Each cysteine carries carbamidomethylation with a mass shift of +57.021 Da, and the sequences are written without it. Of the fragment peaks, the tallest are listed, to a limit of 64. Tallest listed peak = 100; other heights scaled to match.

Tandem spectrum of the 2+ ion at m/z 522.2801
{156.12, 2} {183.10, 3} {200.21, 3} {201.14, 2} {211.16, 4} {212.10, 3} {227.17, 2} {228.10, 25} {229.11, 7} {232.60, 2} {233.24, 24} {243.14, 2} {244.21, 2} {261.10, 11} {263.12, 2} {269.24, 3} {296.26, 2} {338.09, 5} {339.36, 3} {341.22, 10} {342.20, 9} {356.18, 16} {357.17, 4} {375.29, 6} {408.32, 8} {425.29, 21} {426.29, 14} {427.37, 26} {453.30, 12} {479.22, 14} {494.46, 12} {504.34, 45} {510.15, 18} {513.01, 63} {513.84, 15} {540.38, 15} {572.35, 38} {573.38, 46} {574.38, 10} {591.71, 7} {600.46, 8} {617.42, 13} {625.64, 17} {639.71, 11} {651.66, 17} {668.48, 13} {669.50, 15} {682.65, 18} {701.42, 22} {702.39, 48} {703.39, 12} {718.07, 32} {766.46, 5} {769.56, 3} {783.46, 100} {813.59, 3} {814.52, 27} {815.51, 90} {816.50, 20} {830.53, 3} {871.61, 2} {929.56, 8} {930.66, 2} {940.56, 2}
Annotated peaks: y(1) +H (156.12) | y(2) +L (269.24) | y(3) +S (356.18) | y(4) +A (427.37) | y(5) +L (540.38) | y(6) +E (669.50) | y(7) +N (783.46) | b(2) +FI (261.10) | b(3) +N (375.29) | b(4) +E (504.34) | b(5) +L (617.42) | y(7)-NH3 (766.46) | b(2)-H2O (243.14) | b(5)-NH3 (600.46) | b(8)-NH3 (871.61) | a(2) (233.24) | p-H2O 2+ (513.01)
Top candidate: FINELASLH (99%)
Modified residues: none | Chemical formula: C48H74N12O14 | Error: +0.9 ppm | Matched intensity: 35% | Backbone bonds with an ion: 7 of 8 | From protein: Uncharacterized protein (NWMN_1828, A0A0H3KDT1) | Location: 142-150 | Taxon: Staphylococcus aureus | Observed mass: 1042.546 Da | Stretches of unproven order: F1-I2

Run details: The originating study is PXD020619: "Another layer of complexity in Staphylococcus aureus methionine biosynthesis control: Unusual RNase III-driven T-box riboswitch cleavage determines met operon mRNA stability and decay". The sample was taken from Staphylococcus aureus subsp. aureus str. Newman. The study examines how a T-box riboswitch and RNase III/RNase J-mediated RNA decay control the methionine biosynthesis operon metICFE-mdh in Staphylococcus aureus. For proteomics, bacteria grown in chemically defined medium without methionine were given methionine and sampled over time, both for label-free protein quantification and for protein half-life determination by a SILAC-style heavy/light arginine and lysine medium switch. Recorded for this sample: strain: Newman; material: cells; medium: chemically defined medium without methionine; treatment: methionine addition after methionine deprivation; dose: 10 mM methionine. Protease for the digest: trypsin. Expect fragment mass errors of up to 0.5 m/z.